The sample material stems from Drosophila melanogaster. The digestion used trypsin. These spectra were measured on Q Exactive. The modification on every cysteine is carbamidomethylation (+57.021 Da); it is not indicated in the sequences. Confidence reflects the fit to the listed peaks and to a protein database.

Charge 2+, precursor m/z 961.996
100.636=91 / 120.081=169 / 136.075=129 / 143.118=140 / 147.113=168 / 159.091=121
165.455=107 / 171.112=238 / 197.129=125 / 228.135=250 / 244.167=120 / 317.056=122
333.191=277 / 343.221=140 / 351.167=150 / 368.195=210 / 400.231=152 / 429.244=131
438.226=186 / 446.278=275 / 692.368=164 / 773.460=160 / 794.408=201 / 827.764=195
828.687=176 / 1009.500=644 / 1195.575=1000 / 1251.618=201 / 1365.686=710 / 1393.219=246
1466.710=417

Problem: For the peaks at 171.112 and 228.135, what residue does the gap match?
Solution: The match is glycine (G): gap 57.023, residue mass 57.021.

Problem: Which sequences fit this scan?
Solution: GLGASATGLWTNNSFLWK
Chance of being right: 90%

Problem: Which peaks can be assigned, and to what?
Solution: imm F at 120.081 | a2 at 143.118 | y1 at 147.113 | imm W at 159.091 | b2 at 171.112 | b3 at 228.135 | y2 at 333.191 | b5-H2O at 368.195 | y3-NH3 at 429.244 | y3 at 446.278 | y6 at 794.408 | y8 at 1009.500 | y9 at 1195.575 | y11 at 1365.686

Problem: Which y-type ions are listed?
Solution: y1, y2, y3, y6, y8, y9 and y11.

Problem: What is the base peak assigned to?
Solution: The ion at m/z 1195.575 is y9, corresponding to the last 9 residues (WTNNSFLWK), charge 1+.